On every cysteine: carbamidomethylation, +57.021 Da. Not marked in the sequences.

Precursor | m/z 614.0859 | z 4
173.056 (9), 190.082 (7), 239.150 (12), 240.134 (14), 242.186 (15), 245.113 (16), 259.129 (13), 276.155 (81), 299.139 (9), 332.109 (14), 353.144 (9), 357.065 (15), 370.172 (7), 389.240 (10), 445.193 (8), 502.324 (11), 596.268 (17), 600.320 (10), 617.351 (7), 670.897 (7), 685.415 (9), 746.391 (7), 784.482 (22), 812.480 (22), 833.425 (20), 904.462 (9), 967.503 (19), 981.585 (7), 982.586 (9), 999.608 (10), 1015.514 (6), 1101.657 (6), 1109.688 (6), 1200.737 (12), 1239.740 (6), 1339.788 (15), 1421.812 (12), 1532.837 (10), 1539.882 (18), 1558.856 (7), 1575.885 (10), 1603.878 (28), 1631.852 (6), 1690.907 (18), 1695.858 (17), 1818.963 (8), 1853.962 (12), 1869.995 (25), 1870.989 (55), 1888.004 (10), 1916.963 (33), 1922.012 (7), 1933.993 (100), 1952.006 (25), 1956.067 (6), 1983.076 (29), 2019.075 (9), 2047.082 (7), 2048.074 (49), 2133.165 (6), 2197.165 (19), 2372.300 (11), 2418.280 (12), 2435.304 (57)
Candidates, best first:
1. QKGFRLVGLKFM(ox)QASEDLLKE, confident, 99%
PTMs: oxidation on M12 | Monoisotopic mass: 2452.3148 Da | Explained intensity: 54% | Cleavages seen: 10 of 20 | Measured neutral mass: 2452.314 Da | Order taken from the database: Q1-K2, G3-R5, L6-L9, K10-M12, E16-D17, K20-E21
Fragment matches:
173.056 9 ?
190.082 7 ?
239.150 12 b2-H2O
240.134 14 b2-NH3
242.186 15 int LK
245.113 16 ?
259.129 13 y2-NH3
276.155 81 y2
299.139 9 ?
332.109 14 int SED
353.144 9 ?
357.065 15 ?
370.172 7 ?
389.240 10 y3
445.193 8 int SEDL
502.324 11 y4
596.268 17 ?
600.320 10 b5-NH3
617.351 7 b5
670.897 7 ?
685.415 9 ?
746.391 7 y6
784.482 22 ?
812.480 22 b7-NH3
833.425 20 y7
904.462 9 y8
967.503 19 b17-H2O++
981.585 7 ?
982.586 9 b9-NH3
999.608 10 b9
1015.514 6 ?
1101.657 6 ?
1109.688 6 b10-H2O
1200.737 12 ?
1239.740 6 ?
1339.788 15 ?
1421.812 12 b12
1532.837 10 b13-NH3
1539.882 18 ?
1558.856 7 ?
1575.885 10 ?
1603.878 28 b14-NH3
1631.852 6 ?
1690.907 18 b15-NH3
1695.858 17 ?
1818.963 8 b16-H2O
1853.962 12 ?
1869.995 25 ?
1870.989 55 ?
1888.004 10 b17-CH4SO
1916.963 33 ?
1922.012 7 ?
1933.993 100 b17-H2O
1952.006 25 b17
1956.067 6 ?
1983.076 29 ?
2019.075 9 ?
2047.082 7 b18-H2O
2048.074 49 b18-NH3
2133.165 6 y19-CH4SO
2197.165 19 y19
2372.300 11 ?
2418.280 12 ?
2435.304 57 ?

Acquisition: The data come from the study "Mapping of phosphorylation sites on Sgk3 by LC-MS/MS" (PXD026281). organism=Homo sapiens. Recorded for this sample: strain: HEK 293T cells (expression host); material: purified recombinant Sgk3 protein; extract: GluC digest. Protease for the digest: Glu-C. Tandem mass spectra were obtained on Q Exactive. Multiply charged fragments may be listed at their singly charged m/z, since the data were charge-deconvoluted.